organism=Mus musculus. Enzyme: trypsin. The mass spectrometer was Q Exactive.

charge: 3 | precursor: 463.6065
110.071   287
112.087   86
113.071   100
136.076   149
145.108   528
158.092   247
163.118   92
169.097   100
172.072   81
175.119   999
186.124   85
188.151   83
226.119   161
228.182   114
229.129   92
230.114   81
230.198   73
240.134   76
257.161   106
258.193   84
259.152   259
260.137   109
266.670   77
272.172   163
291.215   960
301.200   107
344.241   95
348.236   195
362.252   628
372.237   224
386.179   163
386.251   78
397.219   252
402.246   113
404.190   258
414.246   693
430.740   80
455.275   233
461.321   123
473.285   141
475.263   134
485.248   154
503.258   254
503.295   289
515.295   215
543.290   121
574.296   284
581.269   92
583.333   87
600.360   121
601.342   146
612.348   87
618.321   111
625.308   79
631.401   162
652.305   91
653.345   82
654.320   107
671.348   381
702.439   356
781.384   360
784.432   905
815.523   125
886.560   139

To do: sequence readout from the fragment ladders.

The precursor at m/z 463.6065 with charge 3+ has a neutral mass of 1387.798 Da.

y ladder, starting at 19.018 for water plus a proton, read from the C-terminus:
y1 175.119: +156.101 = R
y2 272.172: +97.053 = P
y4 631.401: +359.229 = a gap that could be K(+144.10) + S
y5 702.439: +71.038 = A
y6 815.523: +113.084 = L/I
y7 886.560: +71.037 = A
The gap from the last y ion to the whole peptide (MH+) is 502.24, which corresponds to an open gap

In the b series, reading runs from the N-terminus and begins at a proton (1.007):
b1 260.137: +259.130 = D with the terminal +144.10
b3 404.190: +144.053 = a gap that could be G + S
b4 503.258: +99.068 = V
b5 574.296: +71.038 = A

Reading, N- to C-terminus: [+144.1021]-D<gap 144.053>VALA<gap 359.229>PR (unresolved stretches are given as masses). L stands for leucine or isoleucine, which have the same mass.

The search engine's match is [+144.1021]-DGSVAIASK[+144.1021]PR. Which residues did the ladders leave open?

144.053: GS, 144.053 by calculation
359.229: SK[+144.1021], 359.229 by calculation
Whole peptide: calculated 1387.803 Da, measured 1387.798.

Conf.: almost certain
Fragment assignments: 175.119 is y1, 272.172 is y2, 631.401 is y4, 702.439 is y5, 815.523 is y6, 886.560 is y7, 260.137 is b1, 404.190 is b3, 503.258 is b4, 574.296 is b5, 158.092 is y1-17, 386.179 is b3-18, 485.248 is b4-18, 475.263 is a4, 112.087 is Imm-R-17, 145.108 is tag ion